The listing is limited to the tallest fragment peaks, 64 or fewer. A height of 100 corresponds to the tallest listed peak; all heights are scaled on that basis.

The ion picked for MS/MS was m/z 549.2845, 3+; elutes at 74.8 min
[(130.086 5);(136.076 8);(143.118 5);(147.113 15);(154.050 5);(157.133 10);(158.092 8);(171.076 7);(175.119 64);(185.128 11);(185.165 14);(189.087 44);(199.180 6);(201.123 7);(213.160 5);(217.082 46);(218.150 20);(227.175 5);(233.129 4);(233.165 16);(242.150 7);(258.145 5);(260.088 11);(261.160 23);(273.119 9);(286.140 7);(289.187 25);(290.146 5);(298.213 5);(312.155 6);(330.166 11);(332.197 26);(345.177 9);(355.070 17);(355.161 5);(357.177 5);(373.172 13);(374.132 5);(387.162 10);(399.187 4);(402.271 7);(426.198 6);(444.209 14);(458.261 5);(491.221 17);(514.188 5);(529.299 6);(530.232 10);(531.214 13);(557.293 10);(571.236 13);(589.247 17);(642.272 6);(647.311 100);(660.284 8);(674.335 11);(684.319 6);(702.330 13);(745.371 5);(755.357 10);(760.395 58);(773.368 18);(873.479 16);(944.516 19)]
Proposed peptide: SELSDGIAILVGSNDR
Assignment confidence: secure
Chemical formula: C68H116N20O27
Monoisotopic mass: 1644.8319 Da
Explained intensity: 72%
Bonds covered: 10 of 15
Protein: Tripartite motif-containing protein 55 (TRIM55, Q9BYV6)
Location: 170-185
Neutral mass: 1644.832 Da
Peaks accounted for: internal IA-CO = 157.133, y1-NH3 = 158.092, y1 = 175.119, internal IA = 185.128, internal LV-CO = 185.165, a2 = 189.087, internal IL-CO = 199.180, internal LS = 201.123, internal LV = 213.160, b2 = 217.082, internal IL = 227.175, internal GIA = 242.150, internal SDG = 260.088, y2-NH3 = 273.119, internal DGI = 286.140, y2 = 290.146, internal IAI = 298.213, b3-H2O = 312.155, b3 = 330.166, internal DGIA = 357.177, internal LSDG = 373.172, internal GSND = 374.132, y3-NH3 = 387.162, b4-H2O = 399.187, y4 = 491.221, y10++ = 529.299, y5-H2O = 530.232, y5-NH3 = 531.214, b6-H2O = 571.236, b6 = 589.247, y6 = 647.311, a7 = 674.335, b7-H2O = 684.319, b7 = 702.330, a8 = 745.371, b8-H2O = 755.357, y7 = 760.395, b8 = 773.368, y8 = 873.479, y9 = 944.516

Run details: Origin (species): Homo sapiens. Sample details: clinical group: histologically normal; time: fetal; material: heart; extract: SDS-PAGE gel protein fractionation; method: gel fractionation, LTQ Orbitrap Velos; fraction: 13. The peptides result from digestion with trypsin. Fragmentation = HCD.